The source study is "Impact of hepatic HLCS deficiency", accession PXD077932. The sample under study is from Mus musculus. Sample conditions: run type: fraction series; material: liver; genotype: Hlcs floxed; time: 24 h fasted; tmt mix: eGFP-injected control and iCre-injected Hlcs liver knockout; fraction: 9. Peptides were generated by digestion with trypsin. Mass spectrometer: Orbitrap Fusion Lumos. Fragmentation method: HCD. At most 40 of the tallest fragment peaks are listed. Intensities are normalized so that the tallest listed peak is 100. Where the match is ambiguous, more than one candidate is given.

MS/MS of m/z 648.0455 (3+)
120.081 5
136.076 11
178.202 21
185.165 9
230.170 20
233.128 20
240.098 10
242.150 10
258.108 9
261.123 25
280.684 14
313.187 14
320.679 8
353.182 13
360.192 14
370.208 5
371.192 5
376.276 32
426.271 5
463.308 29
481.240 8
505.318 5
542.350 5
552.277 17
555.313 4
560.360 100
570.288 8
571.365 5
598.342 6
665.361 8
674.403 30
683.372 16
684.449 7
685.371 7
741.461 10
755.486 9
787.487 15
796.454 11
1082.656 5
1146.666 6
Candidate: EQLQALIPYVLNPSK(+229.16) [99%]
Molecular formula: C87[13C]4H149N20[15N]O25
Theoretical neutral mass: 1941.1138 Da
Precursor error: +0.4 ppm
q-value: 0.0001
From protein: Atlastin-3 (Atl3, Q91YH5)
Assigned peaks: 376.28 [y1]; 463.31 [y2]; 560.36 [y3]; 280.68 [y3++]; 674.40 [y4]; 787.49 [y5]; 1146.67 [y8]; 258.11 [b2]; 371.19 [b3]; 570.29 [b5]; 683.37 [b6]; 796.45 [b7]; 542.35 [y3-H2O]; 240.10 [b2-H2O]; 353.18 [b3-H2O]; 481.24 [b4-H2O]; 552.28 [b5-H2O]; 665.36 [b6-H2O]; 233.13 [int(PY-CO)]; 242.15 [int(QL)]; 261.12 [int(PY)]; 313.19 [int(LQA)]; 360.19 [int(PYV)]; 370.21 [int(QLQ)]; 426.27 [int(LQAL)]; 136.08 [imm. Y]; 230.17 [cleaved tag]